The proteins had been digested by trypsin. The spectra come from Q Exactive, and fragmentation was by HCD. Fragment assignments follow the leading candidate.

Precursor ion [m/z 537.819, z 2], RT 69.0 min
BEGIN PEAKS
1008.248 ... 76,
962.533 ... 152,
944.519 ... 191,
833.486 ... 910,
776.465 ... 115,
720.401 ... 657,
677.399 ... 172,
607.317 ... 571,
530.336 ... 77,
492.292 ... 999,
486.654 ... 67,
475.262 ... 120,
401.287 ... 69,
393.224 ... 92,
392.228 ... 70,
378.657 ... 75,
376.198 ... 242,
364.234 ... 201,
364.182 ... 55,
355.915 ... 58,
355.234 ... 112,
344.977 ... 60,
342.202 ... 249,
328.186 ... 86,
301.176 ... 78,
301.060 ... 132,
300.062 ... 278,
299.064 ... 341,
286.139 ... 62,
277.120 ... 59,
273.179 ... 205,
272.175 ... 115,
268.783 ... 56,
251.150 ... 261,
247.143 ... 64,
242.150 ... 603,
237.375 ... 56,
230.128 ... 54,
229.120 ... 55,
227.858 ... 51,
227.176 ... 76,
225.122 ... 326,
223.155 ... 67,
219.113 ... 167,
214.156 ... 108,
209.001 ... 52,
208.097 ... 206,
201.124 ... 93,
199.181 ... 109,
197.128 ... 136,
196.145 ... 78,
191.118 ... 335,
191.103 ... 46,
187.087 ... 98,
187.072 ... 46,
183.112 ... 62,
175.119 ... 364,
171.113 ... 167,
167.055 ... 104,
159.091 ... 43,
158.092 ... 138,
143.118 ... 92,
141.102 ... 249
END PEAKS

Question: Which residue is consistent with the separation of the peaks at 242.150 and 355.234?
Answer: Here the gap is 113.084, a match for leucine or isoleucine (L/I) with its residue mass of 113.084.

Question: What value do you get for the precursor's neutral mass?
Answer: It is 1073.623 Da, since (m/z − 1.00728) × 2 gives that value.

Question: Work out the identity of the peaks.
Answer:
492.29 → y4
833.49 → y7
720.40 → y6
242.15 → b2
607.32 → y5
175.12 → y1
191.12 → int FA-28
225.12 → b2-17
342.20 → int LID
376.20 → y3-17
944.52 → y8-17
219.11 → int FA
158.09 → y1-17
475.26 → y4-17
355.23 → b3
199.18 → int LI-28
214.16 → a2
201.12 → int ID-28
393.22 → y3
328.19 → int IDV
227.18 → int LI
247.14 → int VF
229.12 → int ID

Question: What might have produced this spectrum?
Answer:
- LQLIDVFAR: confident, 99%

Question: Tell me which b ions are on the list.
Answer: b2 and b3.